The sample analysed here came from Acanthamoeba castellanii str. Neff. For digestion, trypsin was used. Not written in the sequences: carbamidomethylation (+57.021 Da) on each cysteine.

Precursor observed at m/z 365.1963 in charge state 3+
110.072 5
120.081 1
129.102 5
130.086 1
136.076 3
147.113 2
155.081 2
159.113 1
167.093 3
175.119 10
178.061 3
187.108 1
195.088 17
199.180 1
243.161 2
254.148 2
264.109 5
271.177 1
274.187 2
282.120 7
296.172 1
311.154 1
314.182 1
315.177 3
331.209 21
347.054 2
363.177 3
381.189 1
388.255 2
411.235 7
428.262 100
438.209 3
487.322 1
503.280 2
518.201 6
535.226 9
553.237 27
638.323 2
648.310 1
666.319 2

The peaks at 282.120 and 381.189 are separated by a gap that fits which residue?
Delta = 99.069; match: valine (V) (residue mass 99.068).

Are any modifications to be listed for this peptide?
None.

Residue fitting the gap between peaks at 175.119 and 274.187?
For a gap of 99.068, the match is valine (V), with residue mass 99.068.

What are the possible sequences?
GHSVGDIPGVR
Assignment confidence: 99%
Competing matches: none in contention

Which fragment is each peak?
110.072 immonium H, 155.081 internal PG, 159.113 internal SV-CO, 167.093 a2, 175.119 y1, 187.108 internal SV, 195.088 b2, 254.148 internal PGV, 264.109 b3-H2O, 271.177 y5++, 274.187 y2, 282.120 b3, 314.182 y3-NH3, 331.209 y3, 363.177 b4-H2O, 381.189 b4, 411.235 y4-NH3, 428.262 y4, 438.209 b5, 535.226 b6-H2O, 553.237 b6, 638.323 a7, 648.310 b7-H2O, 666.319 b7

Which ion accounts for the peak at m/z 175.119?
That's y1 at m/z 175.119, in other words the last residue (R), charge 1+.

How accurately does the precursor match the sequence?
The error is -0.5 ppm, given a calculated m/z of 365.1965.

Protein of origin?
Ribosomal protein S23 (S12), putative (ACA1_232480, L8H109), residues 107 to 117.